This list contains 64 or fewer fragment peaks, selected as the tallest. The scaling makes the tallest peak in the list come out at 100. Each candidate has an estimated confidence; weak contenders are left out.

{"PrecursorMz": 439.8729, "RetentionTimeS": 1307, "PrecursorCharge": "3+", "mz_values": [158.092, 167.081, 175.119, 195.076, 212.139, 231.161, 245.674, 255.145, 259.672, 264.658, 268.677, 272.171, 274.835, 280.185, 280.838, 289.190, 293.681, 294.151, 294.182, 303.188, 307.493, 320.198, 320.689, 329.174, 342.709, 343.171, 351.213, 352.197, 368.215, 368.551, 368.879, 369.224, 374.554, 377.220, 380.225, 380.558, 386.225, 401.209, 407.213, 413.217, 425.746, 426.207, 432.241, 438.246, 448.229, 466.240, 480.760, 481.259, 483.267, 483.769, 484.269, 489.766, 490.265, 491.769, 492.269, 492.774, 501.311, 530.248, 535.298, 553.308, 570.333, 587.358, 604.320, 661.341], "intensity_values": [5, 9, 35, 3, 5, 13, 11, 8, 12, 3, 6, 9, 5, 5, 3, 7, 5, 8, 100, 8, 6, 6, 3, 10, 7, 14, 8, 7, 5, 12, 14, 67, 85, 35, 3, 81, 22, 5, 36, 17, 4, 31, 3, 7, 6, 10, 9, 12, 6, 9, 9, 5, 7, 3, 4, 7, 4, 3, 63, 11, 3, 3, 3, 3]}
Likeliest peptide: [TMTpro]-RGS[Phospho]PS[Phospho]PPR [confident]
Calculated mass: 1316.5964 Da; Precursor mass error: +0.4 ppm; Share of listed intensity explained: 46%; Bonds covered: 6 of 7; Protein: Zinc finger protein 318 (ZNF318, Q5VUA4); Location: 87-94; Protein's organism: Homo sapiens; Observed mass: 1316.597 Da; Stretches of unproven order: P4-S5
What each peak is:
| m/z | ion |
|---|---|
| 158.092 | y1-NH3 |
| 175.119 | y1 |
| 231.161 | b1++ |
| 255.145 | y2-NH3 |
| 259.672 | b2++ |
| 272.171 | y2 |
| 294.182 | b3-H3PO4++ |
| 342.709 | b4-H3PO4++ |
| 343.171 | b3++ |
| 351.213 | y3-H2O |
| 352.197 | y3-NH3 |
| 369.224 | y3 |
| 407.213 | p-H3PO4+++ |
| 426.207 | b5-H3PO4++ |
| 438.246 | y4-H3PO4 |
| 501.311 | b2-NH3 |
| 535.298 | y5-H3PO4 |
| 587.358 | b3-H3PO4 |

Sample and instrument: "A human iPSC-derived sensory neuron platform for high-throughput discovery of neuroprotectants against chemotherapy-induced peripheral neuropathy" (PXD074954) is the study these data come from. organism=Homo sapiens. Digestion protease: trypsin. The instrument was Orbitrap Ascend, and the fragmentation method was HCD.